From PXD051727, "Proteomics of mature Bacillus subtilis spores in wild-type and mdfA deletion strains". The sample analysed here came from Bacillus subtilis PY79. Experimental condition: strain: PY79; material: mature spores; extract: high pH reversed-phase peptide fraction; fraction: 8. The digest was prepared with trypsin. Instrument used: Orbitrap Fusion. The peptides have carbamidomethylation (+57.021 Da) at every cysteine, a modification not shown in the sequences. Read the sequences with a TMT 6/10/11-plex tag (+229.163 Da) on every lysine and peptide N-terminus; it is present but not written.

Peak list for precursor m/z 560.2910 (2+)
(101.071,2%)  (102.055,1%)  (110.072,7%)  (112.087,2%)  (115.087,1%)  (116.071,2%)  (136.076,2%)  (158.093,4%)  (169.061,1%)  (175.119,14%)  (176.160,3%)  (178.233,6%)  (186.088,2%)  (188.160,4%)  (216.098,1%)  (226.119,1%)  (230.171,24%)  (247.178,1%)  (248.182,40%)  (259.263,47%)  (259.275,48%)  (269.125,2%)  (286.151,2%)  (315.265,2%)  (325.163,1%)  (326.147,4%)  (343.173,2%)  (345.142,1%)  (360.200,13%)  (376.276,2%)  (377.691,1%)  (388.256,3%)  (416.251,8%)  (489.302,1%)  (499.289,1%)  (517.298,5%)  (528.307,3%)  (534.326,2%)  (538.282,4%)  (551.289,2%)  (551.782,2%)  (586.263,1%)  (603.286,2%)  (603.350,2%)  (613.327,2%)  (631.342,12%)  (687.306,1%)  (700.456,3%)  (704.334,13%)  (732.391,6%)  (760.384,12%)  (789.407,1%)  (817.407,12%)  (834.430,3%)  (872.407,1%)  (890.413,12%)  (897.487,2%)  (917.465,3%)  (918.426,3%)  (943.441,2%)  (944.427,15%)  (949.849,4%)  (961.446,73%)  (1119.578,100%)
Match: WTNEGQR - secure, 99%
Mods: only the fixed ones
Formula: C45[13C]4H75N14[15N]O15
Mass error: +0.3 ppm
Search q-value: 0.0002
Source protein: Spore coat protein SA (cotSA, P46915)
Position in protein: 171-177
Species: Bacillus subtilis
Precursor neutral mass: 1118.567 Da
Order taken from the database: none
Fragment ions: 1119.578 = precursor; 230.171 = cleaved tag; 175.119 = y(1); 360.200 = y(3); 704.334 = y(6); 760.384 = b(4); 817.407 = b(5); 631.342 = b(3); 416.251 = b(1); 732.391 = a(4); 517.298 = b(2); 158.093 = y(1)-NH3; 388.256 = a(1); 603.286 = y(5); 551.289 = precursor-H2O²⁺; 603.350 = a(3); 112.087 = imm(R-NH3); 343.173 = y(3)-NH3; 286.151 = y(2)-NH3; 101.071 = imm(Q); 551.782 = precursor-NH3²⁺; 613.327 = b(3)-H2O; 789.407 = a(5); 687.306 = y(6)-NH3; 499.289 = b(2)-H2O; 586.263 = y(5)-NH3; 345.142 = int. TNE; 102.055 = imm(E); 489.302 = a(2)